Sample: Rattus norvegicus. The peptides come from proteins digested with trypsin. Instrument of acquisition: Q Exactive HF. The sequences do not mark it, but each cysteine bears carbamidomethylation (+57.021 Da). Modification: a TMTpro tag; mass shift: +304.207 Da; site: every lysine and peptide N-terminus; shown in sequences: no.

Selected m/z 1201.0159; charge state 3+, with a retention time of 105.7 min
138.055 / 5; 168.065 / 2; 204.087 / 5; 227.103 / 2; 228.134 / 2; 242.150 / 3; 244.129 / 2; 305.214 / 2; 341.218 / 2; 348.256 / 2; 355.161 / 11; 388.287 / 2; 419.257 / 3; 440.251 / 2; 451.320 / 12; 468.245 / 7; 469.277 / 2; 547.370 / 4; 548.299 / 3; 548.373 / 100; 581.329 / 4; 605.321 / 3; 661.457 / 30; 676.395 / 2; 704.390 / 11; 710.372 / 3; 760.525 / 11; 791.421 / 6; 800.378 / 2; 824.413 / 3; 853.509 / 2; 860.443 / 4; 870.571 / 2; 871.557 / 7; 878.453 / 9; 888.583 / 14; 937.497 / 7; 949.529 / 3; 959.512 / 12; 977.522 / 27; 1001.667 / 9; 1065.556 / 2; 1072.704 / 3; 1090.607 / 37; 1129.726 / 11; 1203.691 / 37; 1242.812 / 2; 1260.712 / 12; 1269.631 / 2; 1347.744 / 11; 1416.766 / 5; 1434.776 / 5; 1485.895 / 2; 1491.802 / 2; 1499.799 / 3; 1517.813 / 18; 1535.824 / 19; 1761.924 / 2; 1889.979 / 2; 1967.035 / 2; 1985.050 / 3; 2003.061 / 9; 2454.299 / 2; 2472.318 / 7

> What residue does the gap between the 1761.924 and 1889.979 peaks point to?
The gap comes to 128.055. The residue that fits is glutamine (Q), residue mass 128.059.

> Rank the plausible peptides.
  NEGVSSVLLGSSTPEQLIENLGAIQVLPK, probability 99%

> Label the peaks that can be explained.
- y1, 451.320
- y2, 548.373
- y3, 661.457
- y4, 760.525
- y5, 888.583
- y6, 1001.667
- y7, 1072.704
- y8, 1129.726
- y9, 1242.812
- y11, 1485.895
- b1, 419.257
- b2, 548.299
- b3, 605.321
- b4, 704.390
- b5, 791.421
- b6, 878.453
- b7, 977.522
- b8, 1090.607
- b9, 1203.691
- b10, 1260.712
- b11, 1347.744
- b12, 1434.776
- b13, 1535.824
- b15, 1761.924
- b16, 1889.979
- b17, 2003.061
- b21, 2472.318
- y5-NH3, 871.557
- b6-H2O, 860.443
- b7-H2O, 959.512
- b12-H2O, 1416.766
- b13-H2O, 1517.813
- b17-H2O, 1985.050
- b21-H2O, 2454.299
- a4, 676.395
- a7, 949.529
- int. PE, 227.103
- int. NL, 228.134
- int. QL, 242.150
- int. GVS, 244.129
- int. IQV, 341.218
- int. PEQ, 355.161
- int. PEQL, 468.245
- int. PEQLI, 581.329
- int. PEQLIE, 710.372
- whole tag, 305.214

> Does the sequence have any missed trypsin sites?
Zero.

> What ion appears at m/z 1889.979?
The peak at m/z 1889.979 is b16: the first 16 residues (NEGVSSVLLGSSTPEQ), charge 1+.